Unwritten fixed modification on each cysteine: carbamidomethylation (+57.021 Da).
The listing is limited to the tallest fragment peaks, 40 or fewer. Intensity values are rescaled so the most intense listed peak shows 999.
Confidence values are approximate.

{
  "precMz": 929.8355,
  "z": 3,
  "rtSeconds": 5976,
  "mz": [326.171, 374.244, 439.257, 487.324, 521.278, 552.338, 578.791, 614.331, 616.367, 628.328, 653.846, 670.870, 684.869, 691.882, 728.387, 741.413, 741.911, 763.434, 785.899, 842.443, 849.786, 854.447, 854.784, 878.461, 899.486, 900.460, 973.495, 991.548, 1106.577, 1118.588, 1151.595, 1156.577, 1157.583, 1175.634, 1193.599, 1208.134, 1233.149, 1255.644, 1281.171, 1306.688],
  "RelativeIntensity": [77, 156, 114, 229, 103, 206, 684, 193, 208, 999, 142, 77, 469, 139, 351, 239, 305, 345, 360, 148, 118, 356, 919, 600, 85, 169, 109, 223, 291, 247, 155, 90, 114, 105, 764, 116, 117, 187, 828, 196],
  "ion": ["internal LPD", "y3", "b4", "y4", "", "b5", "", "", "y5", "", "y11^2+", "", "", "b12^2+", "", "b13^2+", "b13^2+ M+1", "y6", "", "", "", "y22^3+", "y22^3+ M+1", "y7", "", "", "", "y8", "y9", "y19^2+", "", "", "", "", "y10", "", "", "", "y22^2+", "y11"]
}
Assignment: LLPDIPRPFAFDVLSDLDFELLNK
Probability correct: 0.99
Close rivals: none
Theoretical neutral mass: 2786.4895 Da
Precursor mass error: -1.7 ppm
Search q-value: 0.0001
Order not shown by the fragments: P3-D4, P6-D12, L22-K24

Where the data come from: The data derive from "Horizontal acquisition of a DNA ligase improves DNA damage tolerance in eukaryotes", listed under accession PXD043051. Derived from Adineta vaga. Experimental condition: material: whole animal soluble protein extract. Proteins were subjected to digestion with trypsin. The data come from timsTOF Pro.